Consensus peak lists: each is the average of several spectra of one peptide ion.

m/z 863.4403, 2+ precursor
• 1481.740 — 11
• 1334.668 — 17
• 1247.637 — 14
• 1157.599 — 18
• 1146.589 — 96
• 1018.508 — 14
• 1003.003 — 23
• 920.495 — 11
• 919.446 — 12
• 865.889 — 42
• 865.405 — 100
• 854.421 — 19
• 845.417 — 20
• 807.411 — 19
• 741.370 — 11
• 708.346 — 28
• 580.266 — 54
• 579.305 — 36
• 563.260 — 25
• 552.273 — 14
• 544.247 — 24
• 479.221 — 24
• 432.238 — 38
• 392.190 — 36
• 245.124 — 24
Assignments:
y10 1146.59
b5 580.27
y4 432.24
y5 579.31
b3 392.19
y6 708.35
b4 479.22
b2 245.12
y7 807.41
prec-18^2 854.42
y12 1334.67
a5 552.27
y11 1247.64
b9 1018.51
b8 919.45
y8 920.50
y13^2 741.37
y13 1481.74
Proposed peptides: {"PFFSTPELVEFPTSK": "secure"}
Calculated mass: 1724.8661 Da | Cleavages seen: 9 of 14

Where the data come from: The sample comes from Zea mays. Fragmentation used: CID.